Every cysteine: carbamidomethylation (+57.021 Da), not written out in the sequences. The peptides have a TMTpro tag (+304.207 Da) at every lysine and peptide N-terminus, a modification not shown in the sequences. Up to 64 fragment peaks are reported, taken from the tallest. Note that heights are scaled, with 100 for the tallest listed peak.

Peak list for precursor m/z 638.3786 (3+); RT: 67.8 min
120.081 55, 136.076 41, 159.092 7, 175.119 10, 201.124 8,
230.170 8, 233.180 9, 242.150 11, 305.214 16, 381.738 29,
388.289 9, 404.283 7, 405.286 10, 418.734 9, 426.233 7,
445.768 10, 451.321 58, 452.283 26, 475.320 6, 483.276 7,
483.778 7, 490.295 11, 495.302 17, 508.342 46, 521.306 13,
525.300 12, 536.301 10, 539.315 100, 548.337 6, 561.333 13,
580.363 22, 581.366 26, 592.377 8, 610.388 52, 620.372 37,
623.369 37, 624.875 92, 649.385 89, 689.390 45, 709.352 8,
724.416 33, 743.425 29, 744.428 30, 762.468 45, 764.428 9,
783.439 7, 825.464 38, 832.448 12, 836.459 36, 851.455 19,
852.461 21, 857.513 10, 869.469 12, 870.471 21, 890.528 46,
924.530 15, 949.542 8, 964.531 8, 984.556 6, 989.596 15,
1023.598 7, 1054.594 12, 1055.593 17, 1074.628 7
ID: SGSLIQVVTTDGK (99%)
PTMs: only the fixed ones
Theoretical neutral mass: 1912.1126 Da
Matched intensity: 31%
Bond coverage: 10 of 12
Protein's organism: Mus musculus
Order taken from the database: S1-S3
What each peak is:
120.081 55 unknown, 136.076 41 unknown, 159.092 7 unknown, 175.119 10 unknown, 201.124 8 unknown,
230.170 8 unknown, 233.180 9 unknown, 242.150 11 unknown, 305.214 16 cleaved tag, 381.738 29 unknown,
388.289 9 unknown, 404.283 7 unknown, 405.286 10 unknown, 418.734 9 unknown, 426.233 7 unknown,
445.768 10 unknown, 451.321 58 y1, 452.283 26 unknown, 475.320 6 unknown, 483.276 7 unknown,
483.778 7 unknown, 490.295 11 unknown, 495.302 17 unknown, 508.342 46 y2, 521.306 13 unknown,
525.300 12 unknown, 536.301 10 b3, 539.315 100 unknown, 548.337 6 unknown, 561.333 13 unknown,
580.363 22 unknown, 581.366 26 unknown, 592.377 8 unknown, 610.388 52 unknown, 620.372 37 unknown,
623.369 37 y3, 624.875 92 unknown, 649.385 89 b4, 689.390 45 unknown, 709.352 8 unknown,
724.416 33 y4, 743.425 29 unknown, 744.428 30 unknown, 762.468 45 b5, 764.428 9 unknown,
783.439 7 unknown, 825.464 38 y5, 832.448 12 unknown, 836.459 36 unknown, 851.455 19 unknown,
852.461 21 unknown, 857.513 10 unknown, 869.469 12 unknown, 870.471 21 unknown, 890.528 46 b6,
924.530 15 y6, 949.542 8 unknown, 964.531 8 unknown, 984.556 6 unknown, 989.596 15 b7,
1023.598 7 y7, 1054.594 12 unknown, 1055.593 17 unknown, 1074.628 7 unknown

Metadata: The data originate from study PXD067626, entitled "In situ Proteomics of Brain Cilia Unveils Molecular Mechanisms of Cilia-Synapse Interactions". The material is from Mus musculus. Sample details: extract: streptavidin-enriched biotinylated proteins; fraction: fraction 8. Peptides were generated by digestion with trypsin. The peptide ions were fragmented by HCD.